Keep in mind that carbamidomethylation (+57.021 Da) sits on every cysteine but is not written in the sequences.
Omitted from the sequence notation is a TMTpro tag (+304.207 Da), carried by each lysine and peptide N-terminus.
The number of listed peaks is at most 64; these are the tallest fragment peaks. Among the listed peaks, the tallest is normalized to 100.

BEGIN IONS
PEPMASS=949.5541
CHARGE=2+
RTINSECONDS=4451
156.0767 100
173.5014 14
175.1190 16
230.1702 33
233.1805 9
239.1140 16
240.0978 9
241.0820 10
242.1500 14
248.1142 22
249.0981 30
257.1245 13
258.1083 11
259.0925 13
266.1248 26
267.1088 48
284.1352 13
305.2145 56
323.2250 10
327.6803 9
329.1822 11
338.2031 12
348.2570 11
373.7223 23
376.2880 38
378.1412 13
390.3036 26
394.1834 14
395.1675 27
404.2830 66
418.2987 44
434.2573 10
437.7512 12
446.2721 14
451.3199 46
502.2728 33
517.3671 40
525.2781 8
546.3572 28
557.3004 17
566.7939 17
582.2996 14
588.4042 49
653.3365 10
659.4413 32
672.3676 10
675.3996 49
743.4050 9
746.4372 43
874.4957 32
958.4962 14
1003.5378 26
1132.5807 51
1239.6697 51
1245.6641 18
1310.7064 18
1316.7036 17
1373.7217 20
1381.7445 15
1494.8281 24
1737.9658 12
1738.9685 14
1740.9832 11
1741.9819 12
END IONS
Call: VLAAPAISQAPEALSR
Reliability: confident
Other contenders: nothing close
Matched intensity: 31%
Bonds covered: 9 of 15
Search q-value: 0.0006
Taxon: Rattus norvegicus
Measured neutral mass: 1897.094 Da
Residues the ladder does not order: P5-I7, S8-Q9, P11-E12, A13-S15
Labelled peaks: 175.1190 y1+; 305.2145 whole tag; 329.1822 internal ISQ; 376.2880 a1+; 404.2830 b1+; 446.2721 y4+; 517.3671 b2+; 557.3004 y5-H2O+; 588.4042 b3+; 659.4413 b4+; 672.3676 y6+; 743.4050 y7+; 958.4962 y9+; 1239.6697 y12+; 1310.7064 y13+; 1381.7445 y14+; 1494.8281 y15+

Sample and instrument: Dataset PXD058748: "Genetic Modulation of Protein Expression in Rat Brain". Species of origin: Rattus norvegicus. Experimental condition: material: whole brain. Cleavage enzyme: trypsin. Peptides were fragmented with HCD and the spectra were recorded on Orbitrap Fusion.